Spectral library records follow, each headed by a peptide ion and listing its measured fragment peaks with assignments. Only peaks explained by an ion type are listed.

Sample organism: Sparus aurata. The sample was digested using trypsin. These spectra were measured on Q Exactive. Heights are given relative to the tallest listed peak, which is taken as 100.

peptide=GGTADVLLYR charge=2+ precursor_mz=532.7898
{86.097, 100} <imm(L/I)>|{136.075, 45} <imm(Y)>|{175.119, 57} <y1>|{198.085, 29} <b3-H2O>|{216.097, 41} <b3>|{338.180, 33} <y2>|
{451.265, 30} <y3>|{564.348, 50} <y4>|{663.415, 46} <y5>|{778.444, 29} <y6>
Confidence: secure

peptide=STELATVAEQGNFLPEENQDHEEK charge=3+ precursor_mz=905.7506
{189.087, 6} <b2>|{215.138, 4} <EL-CO internal>|{231.097, 3} <TE internal>|{243.134, 7} <EL internal>|{276.155, 3} <y2>|{300.118, 21} <b3-H2O>|
{318.129, 20} <b3>|{319.140, 7} <GNF internal>|{413.203, 5} <b4-H2O>|{431.212, 6} <b4>|{484.241, 5} <b5-H2O>|{502.248, 6} <b5>|
{542.256, 6} <y4>|{627.764, 12} <y10^2+>|{684.354, 5} <b7-H2O>|{899.385, 8} <y7>|{1007.438, 9} <y17^2+>|{1028.426, 9} <y8>|
{1143.018, 5} <y20^2+>|{1157.462, 6} <y9>|{1236.515, 7} <y10-H2O>|{1237.506, 8} <y10-NH3>|{1254.522, 100} <y10>|{1367.599, 15} <y11>|
{1685.733, 11} <y14>
Confidence: secure